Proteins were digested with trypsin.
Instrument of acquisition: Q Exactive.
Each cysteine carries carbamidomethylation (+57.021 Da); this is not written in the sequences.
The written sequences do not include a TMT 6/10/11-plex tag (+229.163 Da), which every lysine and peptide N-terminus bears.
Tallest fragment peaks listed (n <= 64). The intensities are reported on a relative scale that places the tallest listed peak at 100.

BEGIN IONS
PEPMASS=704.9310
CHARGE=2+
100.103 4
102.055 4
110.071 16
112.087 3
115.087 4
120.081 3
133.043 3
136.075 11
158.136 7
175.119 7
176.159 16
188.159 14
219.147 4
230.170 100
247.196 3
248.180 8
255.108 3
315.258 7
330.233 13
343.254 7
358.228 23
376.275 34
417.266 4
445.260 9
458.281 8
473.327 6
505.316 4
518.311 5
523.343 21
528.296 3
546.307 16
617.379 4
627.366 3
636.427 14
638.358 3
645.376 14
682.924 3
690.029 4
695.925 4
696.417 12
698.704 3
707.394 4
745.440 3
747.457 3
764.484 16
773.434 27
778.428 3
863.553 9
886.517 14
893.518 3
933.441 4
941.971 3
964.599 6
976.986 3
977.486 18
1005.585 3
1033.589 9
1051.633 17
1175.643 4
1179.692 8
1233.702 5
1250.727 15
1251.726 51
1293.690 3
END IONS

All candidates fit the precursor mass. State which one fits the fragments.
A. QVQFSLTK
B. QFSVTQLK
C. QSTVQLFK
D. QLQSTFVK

It is C, QSTVQLFK. Matched b and y ions: 4 for A, 4 for B, 14 for C and 4 for D.

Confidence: firm
Matched peaks: 376.275: y1, 523.343: y2, 636.427: y3, 764.484: y4, 863.553: y5, 964.599: y6, 1051.633: y7, 358.228: b1, 445.260: b2, 546.307: b3, 645.376: b4, 773.434: b5, 886.517: b6, 1033.589: b7, 747.457: y4-17, 528.296: b3-18, 627.366: b4-18, 330.233: a1, 417.266: a2, 518.311: a3, 617.379: a4, 745.440: a5, 1005.585: a7, 695.925: precursor-18^2+, 696.417: precursor-17^2+, 120.081: immonium F, 230.170: intact tag